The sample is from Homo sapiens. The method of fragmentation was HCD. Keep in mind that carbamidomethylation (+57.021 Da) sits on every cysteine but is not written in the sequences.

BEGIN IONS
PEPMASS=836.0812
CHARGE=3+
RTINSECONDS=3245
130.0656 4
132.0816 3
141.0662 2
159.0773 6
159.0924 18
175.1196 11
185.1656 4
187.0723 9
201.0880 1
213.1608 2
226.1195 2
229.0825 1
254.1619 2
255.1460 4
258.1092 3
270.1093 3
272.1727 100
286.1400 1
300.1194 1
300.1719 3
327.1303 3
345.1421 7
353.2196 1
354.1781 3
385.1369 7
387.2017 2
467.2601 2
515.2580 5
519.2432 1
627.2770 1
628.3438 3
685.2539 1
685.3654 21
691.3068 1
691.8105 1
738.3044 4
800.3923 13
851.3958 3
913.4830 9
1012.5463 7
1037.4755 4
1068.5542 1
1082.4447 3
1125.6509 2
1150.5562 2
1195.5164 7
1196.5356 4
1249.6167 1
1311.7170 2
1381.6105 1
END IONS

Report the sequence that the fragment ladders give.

The neutral mass of the precursor (m/z 836.0812, 3+) is 2505.222 Da.

y ions read from the C-terminal end; the starting point is water plus a proton (19.018):
y1 175.1196: +156.1018 = R
y2 272.1727: +97.0531 = P
y3 387.2017: +115.0290 = D
y4 515.2580: +128.0563 = Q
y5 628.3438: +113.0858 = L/I
y6 685.3654: +57.0216 = G
y7 800.3923: +115.0269 = D
y8 913.4830: +113.0907 = L/I
y9 1012.5463: +99.0633 = V
y11 1311.7170: +299.1707 = a gap that fits L/I + W (order open)
Gap between the last y ion and the whole peptide (MH+): 1194.51 = unidentified residues

b-ion series, N-terminus onward, starting at 1.007 (a proton):
b 187.0723: +186.0650 = a gap that fits W, or A + D, or E + G (order open)
b 258.1092: +71.0369 = A
b 345.1421: +87.0329 = S
b 1082.4447: +737.3026 = unidentified residues
b 1195.5164: +113.0717 = L/I
b 1381.6105: +186.0941 = W

Joining the ladders at b 1381.6105 and y 1012.5463: 113.08 = L/I

Reading, N- to C-terminus: <gap 186.0650>AS<gap 737.3026>LWLVLDGLQDPR (unresolved stretches are given as masses). Leu and Ile weigh the same, so both are written L.

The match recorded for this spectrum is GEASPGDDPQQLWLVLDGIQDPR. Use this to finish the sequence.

GE weighs 186.064, for the gap of 186.0650.
PGDDPQQ weighs 737.298, for the gap of 737.3026.
Total: 2505.214 Da calculated, 2505.222 Da from the precursor.

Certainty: high, 99%
Peak labels:
159.0773	a2
159.0924	immonium W
175.1196	y1
185.1656	internal-LV-CO
187.0723	b2
201.0880	internal-EA
213.1608	internal-LV
226.1195	internal-PQ
254.1619	y2-H2O
255.1460	y2-NH3
258.1092	b3
270.1093	internal-PGD
272.1727	y2
286.1400	internal-LDG
300.1719	internal-LW
327.1303	b4-H2O
345.1421	b4
354.1781	internal-PQQ
385.1369	internal-PGDD
387.2017	y3
467.2601	internal-PQQL
515.2580	y4
628.3438	y5
685.3654	y6
800.3923	y7
913.4830	y8
1012.5463	y9
1082.4447	b11
1195.5164	b12
1311.7170	y11
1381.6105	b13